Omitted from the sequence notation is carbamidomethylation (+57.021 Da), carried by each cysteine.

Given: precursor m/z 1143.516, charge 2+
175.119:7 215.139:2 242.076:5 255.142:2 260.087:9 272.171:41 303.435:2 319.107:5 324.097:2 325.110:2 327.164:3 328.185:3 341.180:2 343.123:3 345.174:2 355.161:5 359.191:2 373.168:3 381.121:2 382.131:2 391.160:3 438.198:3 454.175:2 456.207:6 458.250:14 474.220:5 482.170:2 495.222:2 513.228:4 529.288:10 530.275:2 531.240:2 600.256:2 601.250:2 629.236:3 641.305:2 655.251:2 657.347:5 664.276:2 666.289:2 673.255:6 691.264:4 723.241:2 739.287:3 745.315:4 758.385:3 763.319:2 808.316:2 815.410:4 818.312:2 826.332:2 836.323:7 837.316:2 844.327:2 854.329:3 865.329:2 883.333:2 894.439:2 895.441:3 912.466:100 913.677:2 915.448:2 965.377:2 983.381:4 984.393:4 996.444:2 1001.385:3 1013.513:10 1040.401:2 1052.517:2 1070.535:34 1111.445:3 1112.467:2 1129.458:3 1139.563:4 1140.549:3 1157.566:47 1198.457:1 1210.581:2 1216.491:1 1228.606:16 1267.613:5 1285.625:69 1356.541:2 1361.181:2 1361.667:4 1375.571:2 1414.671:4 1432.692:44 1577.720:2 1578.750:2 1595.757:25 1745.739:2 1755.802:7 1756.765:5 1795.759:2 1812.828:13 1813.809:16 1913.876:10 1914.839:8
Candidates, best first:
* DGSITGCYFGASGTPGTQAWPR	99%
Formula: C99H144N28O33S; Monoisotopic mass: 2285.0171 Da; Share of listed intensity explained: 78%; Bond coverage: 19 of 21; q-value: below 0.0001; Protein match: Uncharacterized protein (BATR1942_03655, A0ABM5LV06); Location: 313-334; Species: Bacillus atrophaeus; Stretches of unproven order: D1-S3
Assigned peaks:
175.119: y1
215.139: int IT
242.076: b3-H2O
255.142: y2-NH3
260.087: b3
272.171: y2
319.107: int TGC
345.174: a4
355.161: b4-H2O
359.191: int GSIT
373.168: b4
381.121: int GCY
456.207: b5-H2O
458.250: y3
474.220: b5
482.170: int TGCY
513.228: b6-H2O
529.288: y4
531.240: b6
641.305: int PGTQAW
657.347: y5
673.255: b7-H2O
691.264: b7
758.385: y6
815.410: y7
826.332: a8
836.323: b8-H2O
854.329: b8
895.441: y8-NH3
912.466: y8
983.381: b9-H2O
984.393: b9-H2O+i
1013.513: y9
1052.517: y10-H2O
1070.535: y10
1111.445: b11-H2O
1129.458: b11
1139.563: y11-H2O
1140.549: y11-NH3
1157.566: y11
1216.491: b12
1228.606: y12
1267.613: y13-H2O
1285.625: y13
1356.541: b14-H2O
1414.671: y14-H2O
1432.692: y14
1595.757: y15

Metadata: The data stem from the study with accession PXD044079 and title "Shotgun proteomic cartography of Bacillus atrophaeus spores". The biological material was derived from Bacillus atrophaeus ATCC 9372. Experimental condition: strain: ATCC 9372; material: spores; extract: SDS-PAGE single band, trypsin digest. Digestion of the proteins employed trypsin. These spectra were measured on Q Exactive HF.